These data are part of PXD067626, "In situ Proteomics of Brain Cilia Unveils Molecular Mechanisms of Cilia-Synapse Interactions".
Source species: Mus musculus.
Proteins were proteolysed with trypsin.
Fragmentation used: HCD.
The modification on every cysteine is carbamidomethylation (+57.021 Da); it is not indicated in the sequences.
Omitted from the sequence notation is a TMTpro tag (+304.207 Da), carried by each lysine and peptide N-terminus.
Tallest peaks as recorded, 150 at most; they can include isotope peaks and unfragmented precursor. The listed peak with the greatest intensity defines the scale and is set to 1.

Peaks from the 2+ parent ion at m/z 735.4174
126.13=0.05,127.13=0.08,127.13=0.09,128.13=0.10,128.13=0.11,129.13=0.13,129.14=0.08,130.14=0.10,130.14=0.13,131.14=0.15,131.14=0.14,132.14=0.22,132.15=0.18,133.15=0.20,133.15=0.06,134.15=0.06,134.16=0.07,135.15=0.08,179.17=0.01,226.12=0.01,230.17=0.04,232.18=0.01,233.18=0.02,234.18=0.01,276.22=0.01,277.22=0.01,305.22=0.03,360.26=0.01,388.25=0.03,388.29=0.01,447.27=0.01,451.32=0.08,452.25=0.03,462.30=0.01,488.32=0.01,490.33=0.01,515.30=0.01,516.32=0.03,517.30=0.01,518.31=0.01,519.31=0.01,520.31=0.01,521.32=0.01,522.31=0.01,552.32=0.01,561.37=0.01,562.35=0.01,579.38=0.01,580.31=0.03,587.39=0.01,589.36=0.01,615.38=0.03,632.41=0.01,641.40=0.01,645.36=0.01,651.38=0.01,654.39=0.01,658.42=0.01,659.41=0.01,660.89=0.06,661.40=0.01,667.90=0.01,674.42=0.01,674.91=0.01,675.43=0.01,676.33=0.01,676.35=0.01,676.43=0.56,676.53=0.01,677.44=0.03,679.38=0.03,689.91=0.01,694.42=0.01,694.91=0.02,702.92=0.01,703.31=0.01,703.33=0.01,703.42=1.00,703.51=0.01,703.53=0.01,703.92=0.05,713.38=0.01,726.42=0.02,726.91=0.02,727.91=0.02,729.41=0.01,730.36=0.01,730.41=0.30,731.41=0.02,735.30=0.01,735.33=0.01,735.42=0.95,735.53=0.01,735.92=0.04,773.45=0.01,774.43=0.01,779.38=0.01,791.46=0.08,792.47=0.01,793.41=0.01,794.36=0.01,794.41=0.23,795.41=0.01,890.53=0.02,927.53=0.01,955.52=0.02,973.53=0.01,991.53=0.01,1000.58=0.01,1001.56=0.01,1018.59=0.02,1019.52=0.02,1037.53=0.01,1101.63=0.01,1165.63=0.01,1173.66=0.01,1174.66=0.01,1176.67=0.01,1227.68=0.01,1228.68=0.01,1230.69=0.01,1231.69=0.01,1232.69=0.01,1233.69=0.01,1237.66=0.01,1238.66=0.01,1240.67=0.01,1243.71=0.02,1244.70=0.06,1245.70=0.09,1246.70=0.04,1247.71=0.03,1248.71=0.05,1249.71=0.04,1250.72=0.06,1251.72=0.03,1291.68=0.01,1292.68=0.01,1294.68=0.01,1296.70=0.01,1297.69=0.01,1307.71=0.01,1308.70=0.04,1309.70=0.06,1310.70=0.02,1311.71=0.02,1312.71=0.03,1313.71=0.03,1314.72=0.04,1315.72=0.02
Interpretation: M[Oxidation]QVDPQK, probability 0.99
PTMs: oxidation on M1 | Intensity explained: 82% | Protein's organism: Mus musculus | Neutral mass: 1468.820 Da | Order taken from the database: none
Peak labels: 703.42 is p-64(2+) | 735.42 is p(2+) | 676.43 is y_3 | 730.41 is b_4-64 | 794.41 is b_4 | 132.14 is reporter | 133.15 is reporter | 132.15 is reporter | 131.14 is reporter | 131.14 is reporter | 130.14 is reporter | 129.13 is reporter | 128.13 is reporter | 130.14 is reporter | 128.13 is reporter | 127.13 is reporter | 135.15 is reporter | 129.14 is reporter | 127.13 is reporter | 451.32 is y_1 | 791.46 is y_4 | 134.16 is reporter | 134.15 is reporter | 133.15 is reporter | 703.92 is p-64(2+) M+1 | 126.13 is reporter | 735.92 is p(2+) M+1 | 679.38 is b_3 | 615.38 is b_3-64 | 452.25 is b_1 | 677.44 is y_3 M+1 | 580.31 is b_2 | 305.22 is whole tag | 516.32 is b_2-64 | 890.53 is y_5 | 1018.59 is y_6 | 726.91 is p-17(2+) | 955.52 is b_6-64 | 726.42 is p-18(2+) | 731.41 is b_4-64 M+1 | 1019.52 is b_6 | 579.38 is y_2 | 795.41 is b_4 M+1 | 1001.56 is y_6-17 | 651.38 is a_3 | 658.42 is y_3-18 | 561.37 is y_2-18 | 659.41 is y_3-17 | 552.32 is a_2 | 773.45 is y_4-18 | 562.35 is y_2-17 | 1000.58 is y_6-18 | 792.47 is y_4 M+1 | 991.53 is a_6 | 774.43 is y_4-17